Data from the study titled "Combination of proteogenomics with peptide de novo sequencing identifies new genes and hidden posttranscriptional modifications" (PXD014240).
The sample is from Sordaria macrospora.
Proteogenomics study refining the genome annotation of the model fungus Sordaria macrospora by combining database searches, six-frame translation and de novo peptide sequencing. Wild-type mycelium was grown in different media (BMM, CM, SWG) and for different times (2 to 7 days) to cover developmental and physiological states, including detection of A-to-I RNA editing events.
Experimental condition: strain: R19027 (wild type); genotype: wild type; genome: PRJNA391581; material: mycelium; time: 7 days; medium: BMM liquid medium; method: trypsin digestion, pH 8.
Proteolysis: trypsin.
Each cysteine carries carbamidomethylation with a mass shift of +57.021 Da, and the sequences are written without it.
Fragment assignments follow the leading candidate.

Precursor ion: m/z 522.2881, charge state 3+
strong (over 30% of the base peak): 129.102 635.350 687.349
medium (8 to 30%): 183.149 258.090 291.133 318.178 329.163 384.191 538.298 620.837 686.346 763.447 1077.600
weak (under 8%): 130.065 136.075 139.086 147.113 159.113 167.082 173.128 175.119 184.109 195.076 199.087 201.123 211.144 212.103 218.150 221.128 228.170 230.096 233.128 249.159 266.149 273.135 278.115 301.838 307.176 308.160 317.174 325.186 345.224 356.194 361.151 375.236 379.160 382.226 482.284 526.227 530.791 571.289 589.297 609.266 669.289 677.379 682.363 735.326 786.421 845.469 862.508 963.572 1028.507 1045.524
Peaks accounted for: 175.12 -> y1; 375.24 -> y3; 538.30 -> y4; 635.35 -> y5; 318.18 -> y5²⁺; 763.45 -> y6; 382.23 -> y6²⁺; 862.51 -> y7; 482.28 -> y8²⁺; 1077.60 -> y9; 620.84 -> y10²⁺; 677.38 -> y11²⁺; 212.10 -> b2; 325.19 -> b3; 530.79 -> y9-NH3²⁺; 195.08 -> b2-NH3; 307.18 -> b3-H2O; 308.16 -> b3-NH3; 184.11 -> a2; 173.13 -> int. TV-CO; 183.15 -> int. PI-CO; 201.12 -> int. TV; 211.14 -> int. PI; 228.17 -> int. VK; 278.12 -> int. YN; 361.15 -> int. YNT-H2O; 379.16 -> int. YNT; 589.30 -> int. PIYNT; 136.08 -> imm. Y
Sequences that fit:
1) NPIYNTVKPYSLR (firm)
PTMs: none
Elemental formula: C72H113N19O20
Calculated monoisotopic mass: 1563.8409 Da
Precursor mass error: +1.0 ppm
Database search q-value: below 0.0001
Source protein: Methyltransferase (SMACR_12810, A0A8S8ZGU1)
Species: Sordaria macrospora